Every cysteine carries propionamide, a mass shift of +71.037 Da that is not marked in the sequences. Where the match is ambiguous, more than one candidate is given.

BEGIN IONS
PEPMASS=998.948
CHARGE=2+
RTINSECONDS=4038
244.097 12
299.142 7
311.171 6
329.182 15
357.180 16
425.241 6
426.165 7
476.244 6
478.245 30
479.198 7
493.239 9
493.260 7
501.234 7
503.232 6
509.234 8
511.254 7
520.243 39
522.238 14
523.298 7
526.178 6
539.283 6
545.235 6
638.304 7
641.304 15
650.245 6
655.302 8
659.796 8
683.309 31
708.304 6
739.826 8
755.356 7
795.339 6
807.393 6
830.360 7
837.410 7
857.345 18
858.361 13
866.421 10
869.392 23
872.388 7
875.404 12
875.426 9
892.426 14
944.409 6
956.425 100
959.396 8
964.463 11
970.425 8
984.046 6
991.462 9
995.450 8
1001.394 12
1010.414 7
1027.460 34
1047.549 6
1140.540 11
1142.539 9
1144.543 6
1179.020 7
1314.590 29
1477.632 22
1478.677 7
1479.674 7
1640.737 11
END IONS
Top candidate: DAGIYYCLASNNYGM[Oxidation]VR
Reliability: confident, 99%
Modifications: oxidation on M15 | Molecular formula: C86H129N23O28S2 | Matched intensity: 57% | Cleavages seen: 11 of 16 | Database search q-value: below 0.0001 | Protein: Contactin-1 (CNTN1, Q12860) | Protein positions: 108-124 | Protein's organism: Homo sapiens | Stretches of unproven order: D1-G3, G14-R17
Peaks accounted for:
b(3): 244.097
a(4): 329.182
b(4): 357.180
y(4): 478.245
b(5): 520.243
int(YCLA): 522.238
y(5): 641.304
b(6): 683.309
y(6): 755.356
b(7): 857.345
y(7): 869.392
y(8)-CH4SO: 892.426
y(8): 956.425
b(8): 970.425
y(9): 1027.460
y(10): 1140.540
y(11): 1314.590
y(12): 1477.632
y(13): 1640.737

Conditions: Species of origin: Homo sapiens. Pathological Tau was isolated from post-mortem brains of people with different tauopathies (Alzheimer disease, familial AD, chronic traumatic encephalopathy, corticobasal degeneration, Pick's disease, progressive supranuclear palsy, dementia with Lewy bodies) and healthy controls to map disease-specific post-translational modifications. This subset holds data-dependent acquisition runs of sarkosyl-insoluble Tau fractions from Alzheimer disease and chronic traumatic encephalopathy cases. Recorded for this sample: material: cerebral cortex; clinical group: Alzheimer disease; extract: sarkosyl-insoluble fraction. Protease for the digest: trypsin. The mass spectrometer was timsTOF Pro.